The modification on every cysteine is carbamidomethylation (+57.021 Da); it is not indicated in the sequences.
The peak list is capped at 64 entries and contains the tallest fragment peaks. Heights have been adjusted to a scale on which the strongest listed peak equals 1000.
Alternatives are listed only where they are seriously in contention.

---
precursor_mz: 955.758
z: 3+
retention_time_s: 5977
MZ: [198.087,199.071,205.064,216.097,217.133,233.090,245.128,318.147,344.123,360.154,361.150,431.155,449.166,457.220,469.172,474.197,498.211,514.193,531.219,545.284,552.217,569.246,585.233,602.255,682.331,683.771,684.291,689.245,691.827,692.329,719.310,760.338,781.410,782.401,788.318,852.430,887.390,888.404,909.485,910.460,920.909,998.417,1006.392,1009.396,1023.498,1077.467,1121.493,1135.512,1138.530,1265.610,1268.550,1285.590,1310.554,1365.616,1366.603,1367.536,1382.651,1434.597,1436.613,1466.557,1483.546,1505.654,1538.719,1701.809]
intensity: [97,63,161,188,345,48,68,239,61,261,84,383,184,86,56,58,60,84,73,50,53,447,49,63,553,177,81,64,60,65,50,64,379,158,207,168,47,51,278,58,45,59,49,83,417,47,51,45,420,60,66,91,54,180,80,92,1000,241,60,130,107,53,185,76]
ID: QSYSMVDDTHYGVPFDNGAVIACYR
Probability: 99%
Modifications: only the fixed ones
Calculated mass: 2864.2534 Da
Explained intensity: 73%
Bonds covered: 12 of 24
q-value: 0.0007
Precursor neutral mass: 2864.252 Da
Order not shown by the fragments: Q1-S2, Y3-H10, G12-V13, N17-G18, C23-R25
Explained peaks: 198.087 b2-18, 199.071 b2-17, 216.097 b2, 217.133 int(PF-28), 245.128 int(PF), 318.147 int(SMV), 360.154 int(PFD), 361.150 b3-18, 449.166 b4-17, 457.220 int(HYGV), 469.172 int(SYSM), 474.197 int(PFDN), 498.211 y3, 531.219 int(PFDNG), 552.217 y4-17, 569.246 y4, 602.255 int(PFDNGA), 682.331 y5, 683.771 b12-18^2, 691.827 y12^2, 692.329 y12^2 isotope, 781.410 y6, 782.401 y6 isotope, 852.430 y7, 998.417 b18-18^2, 1009.396 b9-18, 1023.498 y9, 1121.493 y10-17, 1138.530 y10, 1268.550 y11-17, 1285.590 y11, 1365.616 y12-17, 1366.603 y12-17 isotope, 1367.536 b12-17, 1382.651 y12, 1466.557 b13-17, 1538.719 y14, 1701.809 y15

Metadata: Sample conditions: organism: human gut metagenome; material: feces. Protein digestion was performed with trypsin. The spectra were recorded on Q Exactive HF.